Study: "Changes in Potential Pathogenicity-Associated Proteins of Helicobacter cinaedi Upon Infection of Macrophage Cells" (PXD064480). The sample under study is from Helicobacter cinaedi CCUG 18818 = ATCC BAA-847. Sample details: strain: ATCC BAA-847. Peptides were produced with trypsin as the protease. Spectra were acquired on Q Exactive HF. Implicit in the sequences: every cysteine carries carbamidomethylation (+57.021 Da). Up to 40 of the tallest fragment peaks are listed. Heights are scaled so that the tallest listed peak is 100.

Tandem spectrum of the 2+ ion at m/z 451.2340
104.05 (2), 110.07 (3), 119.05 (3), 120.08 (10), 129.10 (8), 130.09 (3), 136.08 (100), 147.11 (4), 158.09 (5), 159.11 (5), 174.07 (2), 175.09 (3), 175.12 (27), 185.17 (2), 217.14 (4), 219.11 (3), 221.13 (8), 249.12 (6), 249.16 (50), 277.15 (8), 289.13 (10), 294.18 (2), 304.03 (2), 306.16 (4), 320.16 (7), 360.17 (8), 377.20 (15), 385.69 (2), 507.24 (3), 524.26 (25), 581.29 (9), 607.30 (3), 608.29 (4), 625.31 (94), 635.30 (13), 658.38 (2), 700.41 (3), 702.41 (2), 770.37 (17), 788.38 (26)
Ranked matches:
#1 LYTFAMR: 99%
Monoisotopic mass: 900.4528 Da | Precursor error: +0.8 ppm | Share of listed intensity explained: 86% | Backbone bonds with an ion: 6 of 6 | Order taken from the database: none
Matched peaks: 136.08 immonium Y | 625.31 y5 | 249.16 a2 | 175.12 y1 | 788.38 y6 | 524.26 y4 | 770.37 y6-H2O | 377.20 y3 | 289.13 y2-NH3 | 120.08 immonium F | 277.15 b2 | 221.13 int. TF-CO | 360.17 y3-NH3 | 320.16 int. TFA | 249.12 int. TF | 158.09 y1-NH3 | 306.16 y2 | 608.29 y5-NH3 | 507.24 y4-NH3 | 607.30 y5-H2O | 219.11 int. FA | 104.05 immonium M | 385.69 y6-H2O^2